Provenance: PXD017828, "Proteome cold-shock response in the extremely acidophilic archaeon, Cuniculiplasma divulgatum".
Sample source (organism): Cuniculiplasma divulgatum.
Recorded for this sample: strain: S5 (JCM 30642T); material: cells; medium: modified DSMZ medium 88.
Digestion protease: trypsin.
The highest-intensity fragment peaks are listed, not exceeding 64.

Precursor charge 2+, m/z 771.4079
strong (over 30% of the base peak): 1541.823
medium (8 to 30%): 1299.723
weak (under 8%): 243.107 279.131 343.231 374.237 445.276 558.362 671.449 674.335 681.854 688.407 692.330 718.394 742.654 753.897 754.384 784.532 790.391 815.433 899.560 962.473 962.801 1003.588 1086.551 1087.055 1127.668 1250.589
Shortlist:
- NQGDDLDILIALNK 99%
Mods: none
Molecular formula: C66H112N18O24
Theoretical neutral mass: 1540.8097 Da
Precursor error: -5.5 ppm
Intensity explained: 80%
Bonds covered: 8 of 13
Order not shown by the fragments: N1-Q2, G3-D4, D5-L6, L12-K14
Peaks accounted for: 243.107 is b2, 374.237 is y3, 445.276 is y4, 558.362 is y5, 671.449 is y6, 784.532 is y7, 899.560 is y8, 1127.668 is y10, 1299.723 is y12, 1541.823 is precursor